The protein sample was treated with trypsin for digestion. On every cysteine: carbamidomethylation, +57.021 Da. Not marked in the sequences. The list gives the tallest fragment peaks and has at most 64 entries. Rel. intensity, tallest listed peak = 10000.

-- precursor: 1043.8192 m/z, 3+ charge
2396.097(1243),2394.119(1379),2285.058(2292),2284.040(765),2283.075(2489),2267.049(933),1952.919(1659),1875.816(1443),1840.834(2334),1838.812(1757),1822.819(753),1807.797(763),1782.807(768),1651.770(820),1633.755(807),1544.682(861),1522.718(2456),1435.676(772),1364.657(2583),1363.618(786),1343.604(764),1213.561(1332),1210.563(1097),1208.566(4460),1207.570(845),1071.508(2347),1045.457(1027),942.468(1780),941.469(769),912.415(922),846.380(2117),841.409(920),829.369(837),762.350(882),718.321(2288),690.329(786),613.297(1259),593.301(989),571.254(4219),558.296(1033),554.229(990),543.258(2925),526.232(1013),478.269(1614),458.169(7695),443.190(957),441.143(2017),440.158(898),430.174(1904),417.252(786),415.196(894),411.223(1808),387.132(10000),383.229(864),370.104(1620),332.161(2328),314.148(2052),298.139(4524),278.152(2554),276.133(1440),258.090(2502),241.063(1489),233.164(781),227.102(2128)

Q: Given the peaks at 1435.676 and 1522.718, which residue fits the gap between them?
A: The spacing comes out at 87.042. That corresponds to serine (S), residue mass 87.032.

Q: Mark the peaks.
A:
278.152,y2 +MK
478.269,y4 +SI
593.301,y5 +N[Deamidated]
841.409,y7 +TF
942.468,y8 +T
1071.508,y9 +E
1208.566,y10 +H
1364.657,y12 +GV
1435.676,y13 +A
1522.718,y14 +S
1651.770,y15 +E
1782.807,y16 +M
1952.919,y18 +LG
2284.040,y21 +PSF
258.090,b2 +CP
387.132,b3 +E
458.169,b4 +A
571.254,b5 +L
718.321,b6 +F
846.380,b7 +Q
1822.819,b17
1633.755,y15-18
2267.049,y21-17
2394.119,y22-18
1363.618,y25-17^2+
440.158,b4-18
829.369,b7-17
430.174,a4
543.258,a5
690.329,a6
227.102,int(PE)
276.133,int(FQ)
298.139,int(PEA)
314.148,int(PSF-18)
332.161,int(PSF)
411.223,int(PEAL)

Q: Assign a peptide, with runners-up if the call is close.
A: CPEALFQPSFLGMESAGVHETTFN[Deamidated]SIMK [0.99]

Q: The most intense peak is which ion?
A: The identity of the m/z 387.132 peak is b3: the first 3 residues (CPE), charge 1+.

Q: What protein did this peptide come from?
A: Actin-2 (P53471), residues 258 to 285.